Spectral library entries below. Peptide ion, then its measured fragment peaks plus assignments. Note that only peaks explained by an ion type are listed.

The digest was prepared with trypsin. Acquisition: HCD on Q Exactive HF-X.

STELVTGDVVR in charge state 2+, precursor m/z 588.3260
102.057 (int. 10) <imm(E)>
161.094 (int. 13) <a2>
171.079 (int. 30) <b2-H2O>
175.121 (int. 16) <y1>
185.168 (int. 4) <internal LV-CO>
187.110 (int. 28) <internal DV-CO>
189.089 (int. 20) <b2>
201.126 (int. 5) <internal VT>
213.163 (int. 4) <internal LV>
215.106 (int. 8) <internal DV>
215.142 (int. 10) <internal EL-CO>
231.102 (int. 5) <internal TE>
243.137 (int. 11) <internal EL>
272.128 (int. 5) <internal GDV>
274.191 (int. 5) <y2>
300.123 (int. 45) <b3-H2O>
318.134 (int. 39) <b3>
344.189 (int. 4) <internal TEL>
373.261 (int. 14) <y3>
403.222 (int. 5) <a4>
413.209 (int. 9) <b4-H2O>
431.220 (int. 20) <b4>
488.287 (int. 4) <y4>
545.311 (int. 35) <y5>
646.360 (int. 100) <y6>
745.430 (int. 71) <y7>
858.515 (int. 33) <y8>
987.559 (int. 18) <y9>
Reliability: confident, 99%

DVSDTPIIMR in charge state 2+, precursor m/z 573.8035
112.089 (int. 3) <imm(R-NH3)>
157.111 (int. 2) <y1-H2O>
158.094 (int. 10) <y1-NH3>
175.121 (int. 54) <y1>
187.110 (int. 100) <a2>
203.069 (int. 4) <internal SD>
211.146 (int. 2) <internal PI>
215.105 (int. 25) <b2>
217.085 (int. 2) <internal DT>
286.107 (int. 2) <internal SDT-H2O>
302.138 (int. 3) <b3>
304.118 (int. 7) <internal SDT>
306.162 (int. 4) <y2>
315.199 (int. 4) <y5++>
324.233 (int. 1) <internal PII>
356.716 (int. 4) <y6-H2O++>
365.722 (int. 2) <y6++>
419.251 (int. 4) <y3>
457.749 (int. 1) <y8-H2O++>
518.215 (int. 2) <b5>
532.335 (int. 3) <y4>
612.364 (int. 2) <y5-NH3>
629.388 (int. 35) <y5>
730.436 (int. 22) <y6>
845.465 (int. 10) <y7>
914.487 (int. 5) <y8-H2O>
932.498 (int. 51) <y8>
Reliability: confident, 99%

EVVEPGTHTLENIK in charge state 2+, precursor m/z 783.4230
102.057 (int. 6) <a1>
129.104 (int. 9) <y1-H2O>
130.088 (int. 5) <y1-NH3>
147.115 (int. 14) <y1>
199.147 (int. 2) <internal VV>
201.126 (int. 39) <a2>
211.110 (int. 7) <b2-H2O>
229.121 (int. 80) <b2>
260.200 (int. 4) <y2>
310.180 (int. 24) <b3-H2O>
328.191 (int. 30) <b3>
374.245 (int. 6) <y3>
429.240 (int. 6) <a4>
439.226 (int. 4) <b4-H2O>
457.236 (int. 14) <b4>
503.288 (int. 5) <y4>
546.303 (int. 11) <y10-H2O++>
555.309 (int. 97) <y10++>
610.825 (int. 31) <y11-H2O++>
616.375 (int. 4) <y5>
619.831 (int. 9) <y11++>
669.365 (int. 13) <y12++>
717.421 (int. 8) <y6>
718.900 (int. 3) <y13++>
774.417 (int. 22) <prec-H2O++>
854.484 (int. 8) <y7>
955.539 (int. 4) <y8>
1012.557 (int. 7) <y9>
1091.597 (int. 6) <y10-H2O>
1092.583 (int. 6) <y10-NH3>
1109.609 (int. 100) <y10>
1220.642 (int. 6) <y11-H2O>
1238.652 (int. 14) <y11>
1306.642 (int. 3) <b12>
1337.723 (int. 9) <y12>
Reliability: confident, 99%

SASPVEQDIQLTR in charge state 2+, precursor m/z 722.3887
101.073 (int. 35) <imm(Q)>
159.079 (int. 36) <b2>
175.121 (int. 34) <y1>
517.320 (int. 14) <y4>
542.308 (int. 22) <y9-H2O++>
599.829 (int. 100) <y10++>
630.406 (int. 13) <y5>
643.346 (int. 18) <y11++>
745.430 (int. 21) <y6>
873.490 (int. 30) <y7>
1002.533 (int. 52) <y8>
1101.603 (int. 15) <y9>
1198.654 (int. 30) <y10>
Reliability: confident, 99%

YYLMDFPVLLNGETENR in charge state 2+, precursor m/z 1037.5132
120.083 (int. 6) <imm(F)>
136.077 (int. 23) <imm(Y)>
169.135 (int. 5) <internal PV-CO>
175.121 (int. 4) <y1>
197.130 (int. 5) <internal PV>
217.138 (int. 4) <internal LM-CO>
245.133 (int. 4) <internal LM>
247.077 (int. 4) <internal MD>
277.157 (int. 5) <internal YL>
289.168 (int. 7) <y2>
299.143 (int. 40) <a2>
310.214 (int. 5) <internal PVL>
327.138 (int. 64) <b2>
360.163 (int. 17) <internal LMD>
394.146 (int. 4) <internal MDF>
440.223 (int. 28) <b3>
519.259 (int. 8) <y4>
523.226 (int. 5) <internal YLMD>
621.334 (int. 7) <y11++>
686.293 (int. 6) <b5>
694.866 (int. 4) <y12++>
705.327 (int. 13) <y6>
805.363 (int. 4) <a6>
819.366 (int. 23) <y7>
833.358 (int. 4) <b6>
932.455 (int. 23) <y8>
1045.542 (int. 20) <y9>
1144.600 (int. 7) <y10>
1224.630 (int. 5) <y11-NH3>
1241.663 (int. 100) <y11>
1388.739 (int. 21) <y12>
1503.762 (int. 15) <y13>
1634.806 (int. 10) <y14>
Reliability: confident, 99%

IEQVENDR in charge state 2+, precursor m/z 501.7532
101.072 (int. 25) <imm(Q)>
102.057 (int. 15) <imm(E)>
175.121 (int. 35) <y1>
215.142 (int. 85) <a2>
243.137 (int. 39) <b2>
371.197 (int. 24) <b3>
371.683 (int. 29) <y6-H2O++>
404.191 (int. 27) <y3>
533.238 (int. 73) <y4>
632.309 (int. 69) <y5>
742.355 (int. 14) <y6-H2O>
743.344 (int. 26) <y6-NH3>
760.367 (int. 100) <y6>
889.416 (int. 42) <y7>
Reliability: confident, 99%